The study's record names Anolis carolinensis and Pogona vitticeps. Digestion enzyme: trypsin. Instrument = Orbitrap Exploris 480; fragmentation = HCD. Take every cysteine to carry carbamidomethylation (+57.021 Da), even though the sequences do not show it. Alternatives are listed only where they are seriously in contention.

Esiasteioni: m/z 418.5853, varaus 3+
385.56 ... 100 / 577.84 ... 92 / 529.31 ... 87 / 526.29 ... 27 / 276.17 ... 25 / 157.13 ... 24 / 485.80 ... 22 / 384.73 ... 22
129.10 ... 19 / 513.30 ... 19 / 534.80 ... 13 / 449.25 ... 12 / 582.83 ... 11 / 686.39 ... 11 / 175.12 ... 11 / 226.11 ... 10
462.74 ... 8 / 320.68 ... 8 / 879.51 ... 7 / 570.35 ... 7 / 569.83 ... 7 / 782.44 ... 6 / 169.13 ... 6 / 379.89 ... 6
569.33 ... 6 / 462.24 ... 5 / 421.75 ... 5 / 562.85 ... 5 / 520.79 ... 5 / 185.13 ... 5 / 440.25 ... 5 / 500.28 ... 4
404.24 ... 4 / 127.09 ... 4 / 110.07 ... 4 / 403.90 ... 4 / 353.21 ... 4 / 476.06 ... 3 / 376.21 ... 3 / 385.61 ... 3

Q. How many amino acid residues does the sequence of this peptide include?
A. Length: 11 residues.

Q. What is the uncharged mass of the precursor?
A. 1252.734 Da, i.e. (m/z − 1.00728) × 3.

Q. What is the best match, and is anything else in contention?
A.
#1 VPSKRPIAETR	99%

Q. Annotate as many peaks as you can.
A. {"internal IA-CO": 157.13, "a(2)": 169.13, "y(1)": 175.12, "internal IA": 185.13, "y(2)": 276.17, "y(9)+++": 353.21, "y(10)+++": 385.56, "y(7)++": 421.75, "y(8)++": 485.80, "y(9)-NH3++": 520.79, "y(9)++": 529.31, "y(10)-NH3++": 569.33, "y(10)-NH3++ isotope": 569.83, "y(10)++": 577.84, "y(6)": 686.39}